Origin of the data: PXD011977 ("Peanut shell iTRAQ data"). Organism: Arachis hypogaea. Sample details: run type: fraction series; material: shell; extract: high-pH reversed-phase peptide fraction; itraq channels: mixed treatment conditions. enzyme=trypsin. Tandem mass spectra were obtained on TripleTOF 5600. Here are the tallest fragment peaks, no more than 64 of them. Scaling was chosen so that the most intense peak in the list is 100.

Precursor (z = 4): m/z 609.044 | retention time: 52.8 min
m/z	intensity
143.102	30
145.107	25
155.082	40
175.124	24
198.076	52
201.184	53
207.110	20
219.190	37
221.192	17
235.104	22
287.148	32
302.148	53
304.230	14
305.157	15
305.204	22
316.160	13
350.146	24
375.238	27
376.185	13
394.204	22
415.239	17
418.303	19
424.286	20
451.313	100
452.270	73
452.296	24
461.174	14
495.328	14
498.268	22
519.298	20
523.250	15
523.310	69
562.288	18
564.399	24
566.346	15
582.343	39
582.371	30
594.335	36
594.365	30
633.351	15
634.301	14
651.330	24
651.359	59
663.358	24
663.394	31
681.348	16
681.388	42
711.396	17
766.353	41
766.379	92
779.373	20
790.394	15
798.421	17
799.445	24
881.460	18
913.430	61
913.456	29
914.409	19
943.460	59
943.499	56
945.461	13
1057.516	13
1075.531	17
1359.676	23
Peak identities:
y1: 451.313
y2: 582.371
y3: 711.396
y4: 798.421
y5: 945.461
y9: 1359.676
b1: 452.270
b2: 523.310
b3: 594.365
b4: 681.388
b6: 943.499
y5-CH4SO: 881.460
b4-H2O: 663.394
a1: 424.286
a2: 495.328
a3: 566.346
internal PGF: 302.148
First choice: [iTRAQ8plex]-FAASFDMPGFLM[Oxidation]SEMK[iTRAQ8plex]
Match probability: 0.90
Alternative assignments: [iTRAQ8plex]-FAASFDM[Oxidation]PGFLMSEMK[iTRAQ8plex] [0.05]
The doubt is over which residue is modified.
Bond coverage: 11 of 15